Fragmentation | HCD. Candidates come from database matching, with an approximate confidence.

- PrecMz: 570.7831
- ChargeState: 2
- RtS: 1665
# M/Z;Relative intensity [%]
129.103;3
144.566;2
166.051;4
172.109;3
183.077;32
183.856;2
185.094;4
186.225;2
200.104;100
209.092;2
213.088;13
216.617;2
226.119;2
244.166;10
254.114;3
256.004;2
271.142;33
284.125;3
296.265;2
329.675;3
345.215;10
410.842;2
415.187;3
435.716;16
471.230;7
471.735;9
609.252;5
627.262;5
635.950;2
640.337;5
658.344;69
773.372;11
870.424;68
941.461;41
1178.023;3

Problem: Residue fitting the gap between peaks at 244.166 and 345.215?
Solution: Taking the difference yields 101.049, in agreement with threonine (T), residue mass 101.048.

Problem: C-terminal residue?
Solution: K (lysine).

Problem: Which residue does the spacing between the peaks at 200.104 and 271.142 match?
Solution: With a residue mass of 71.037, alanine (A) matches the gap of 71.038.

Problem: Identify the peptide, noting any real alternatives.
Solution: AQAPDPSETPK
Estimated confidence: near certain, 99%

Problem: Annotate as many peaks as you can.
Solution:
| m/z | ion |
|---|---|
| 244.166 | y2 |
| 345.215 | y3 |
| 658.344 | y6 |
| 329.675 | y6²⁺ |
| 773.372 | y7 |
| 870.424 | y8 |
| 435.716 | y8²⁺ |
| 941.461 | y9 |
| 471.230 | y9²⁺ |
| 200.104 | b2 |
| 271.142 | b3 |
| 129.103 | y1-H2O |
| 640.337 | y6-H2O |
| 183.077 | b2-NH3 |
| 254.114 | b3-NH3 |
| 172.109 | a2 |
| 185.094 | internal PS |
| 213.088 | internal PD |
| 284.125 | internal APD |
| 415.187 | internal PSET |
| 627.262 | internal PDPSET |

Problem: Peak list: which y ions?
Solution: y2, y3, y6, y7, y8 and y9.

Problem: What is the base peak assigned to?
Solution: That's b2 at m/z 200.104, in other words the first 2 residues (AQ), charge 1+.

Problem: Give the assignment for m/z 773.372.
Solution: m/z: 773.372 | Ion: y7 | Description: the last 7 residues (DPSETPK), charge 1+